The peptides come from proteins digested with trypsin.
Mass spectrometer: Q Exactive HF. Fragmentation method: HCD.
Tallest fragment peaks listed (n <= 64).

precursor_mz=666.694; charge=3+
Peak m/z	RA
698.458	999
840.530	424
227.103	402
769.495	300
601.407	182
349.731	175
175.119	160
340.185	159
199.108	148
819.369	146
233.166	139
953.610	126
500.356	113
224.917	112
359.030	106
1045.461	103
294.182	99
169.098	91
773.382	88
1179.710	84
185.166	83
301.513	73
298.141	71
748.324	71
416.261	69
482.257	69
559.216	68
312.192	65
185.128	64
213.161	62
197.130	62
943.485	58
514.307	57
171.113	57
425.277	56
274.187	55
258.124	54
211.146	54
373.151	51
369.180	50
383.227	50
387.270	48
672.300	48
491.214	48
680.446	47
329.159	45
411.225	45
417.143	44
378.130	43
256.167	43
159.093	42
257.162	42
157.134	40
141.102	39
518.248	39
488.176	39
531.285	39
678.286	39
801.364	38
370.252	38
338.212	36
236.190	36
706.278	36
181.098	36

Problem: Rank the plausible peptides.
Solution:
1. LFDDWAAPEIAAPTLLVR [0.99]

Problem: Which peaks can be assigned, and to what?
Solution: 175.119 [y1 +R], 274.187 [y2 +V], 387.270 [y3 +L], 500.356 [y4 +L], 601.407 [y5 +T], 698.458 [y6 +P], 349.731 [y6++], 769.495 [y7 +A], 840.530 [y8 +A], 953.610 [y9 +I], 1179.710 [y11 +PE], 491.214 [b4], 748.324 [b6 +WA], 819.369 [b7 +A], 1045.461 [b9 +PE], 257.162 [y2-NH3], 680.446 [y6-H2O], 801.364 [b7-H2O], 233.166 [a2], 141.102 [internal-AP-CO], 157.134 [internal-IA-CO], 169.098 [internal-AP], 171.113 [internal-PT-CO], 181.098 [internal-PT-H2O], 185.128 [internal-IA], 185.166 [internal-LV-CO], 199.108 [internal-PT], 213.161 [internal-LV], 227.103 [internal-PE], 256.167 [internal-IAA], 258.124 [internal-WA], 294.182 [internal-PTL-H2O], 298.141 [internal-APE], 312.192 [internal-PTL], 329.159 [internal-WAA], 340.185 [internal-PEI], 369.180 [internal-AAPE], 373.151 [internal-DWA], 378.130 [internal-FDD], 383.227 [internal-APTL], 411.225 [internal-APEI], 417.143 [internal-DDW], 425.277 [internal-PTLL], 482.257 [internal-PEIAA], 488.176 [internal-DDWA], 159.093 [imm(W)]

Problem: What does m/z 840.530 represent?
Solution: The ion y8 gives the peak at m/z 840.530; it corresponds to the last 8 residues (AAPTLLVR), charge 1+.

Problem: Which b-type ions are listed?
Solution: b4, b6, b7 and b9.

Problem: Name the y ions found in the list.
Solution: y1, y2, y3, y4, y5, y6, y7, y8, y9 and y11.

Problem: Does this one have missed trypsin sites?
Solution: Zero missed sites.